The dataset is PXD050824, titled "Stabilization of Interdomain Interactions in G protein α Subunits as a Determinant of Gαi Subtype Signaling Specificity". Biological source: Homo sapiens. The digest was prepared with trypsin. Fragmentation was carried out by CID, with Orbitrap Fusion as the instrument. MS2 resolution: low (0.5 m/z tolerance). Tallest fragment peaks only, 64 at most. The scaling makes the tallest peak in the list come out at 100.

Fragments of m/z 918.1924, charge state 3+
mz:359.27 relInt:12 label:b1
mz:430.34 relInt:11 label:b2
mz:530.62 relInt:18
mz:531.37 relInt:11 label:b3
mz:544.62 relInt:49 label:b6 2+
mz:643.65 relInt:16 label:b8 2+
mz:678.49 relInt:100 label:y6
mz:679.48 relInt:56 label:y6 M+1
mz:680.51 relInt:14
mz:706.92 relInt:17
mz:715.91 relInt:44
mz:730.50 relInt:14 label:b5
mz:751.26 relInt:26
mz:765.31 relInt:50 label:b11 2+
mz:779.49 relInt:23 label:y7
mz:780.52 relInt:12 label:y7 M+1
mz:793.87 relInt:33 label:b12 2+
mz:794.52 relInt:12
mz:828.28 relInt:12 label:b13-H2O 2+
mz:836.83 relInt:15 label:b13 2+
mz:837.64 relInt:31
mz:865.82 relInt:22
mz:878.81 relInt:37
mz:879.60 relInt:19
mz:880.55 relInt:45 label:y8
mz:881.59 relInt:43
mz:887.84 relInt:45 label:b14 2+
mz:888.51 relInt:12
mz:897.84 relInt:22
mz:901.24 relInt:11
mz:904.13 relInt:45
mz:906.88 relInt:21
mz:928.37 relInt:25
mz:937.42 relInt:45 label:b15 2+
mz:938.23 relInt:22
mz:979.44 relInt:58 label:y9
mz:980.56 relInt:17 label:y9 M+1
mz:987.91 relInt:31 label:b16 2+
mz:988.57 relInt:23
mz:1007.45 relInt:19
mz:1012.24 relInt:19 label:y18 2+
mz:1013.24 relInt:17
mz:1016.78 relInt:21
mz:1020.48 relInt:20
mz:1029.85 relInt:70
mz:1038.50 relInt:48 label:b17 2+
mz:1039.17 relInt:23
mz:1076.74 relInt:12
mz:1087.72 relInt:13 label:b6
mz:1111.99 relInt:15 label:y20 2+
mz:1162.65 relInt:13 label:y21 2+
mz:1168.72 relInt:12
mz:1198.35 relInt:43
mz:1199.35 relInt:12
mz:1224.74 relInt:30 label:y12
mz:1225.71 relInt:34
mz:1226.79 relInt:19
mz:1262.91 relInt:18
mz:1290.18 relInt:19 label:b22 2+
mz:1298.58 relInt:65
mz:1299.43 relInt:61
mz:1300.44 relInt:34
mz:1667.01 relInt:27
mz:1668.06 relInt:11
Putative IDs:
#1 [+229.1629]-EATAQK[+229.1629]PTGSVGSTVTTPPPLVR 99%
PTMs: a TMT 6/10/11-plex tag on the N-terminus and a TMT 6/10/11-plex tag on K6
Elemental formula: C115[13C]8H208N30[15N]2O38
Calculated mass: 2751.5536 Da
Precursor error: +0.6 ppm
Explained intensity: 45%
Bond coverage: 14 of 22
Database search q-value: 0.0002
Measured neutral mass: 2751.555 Da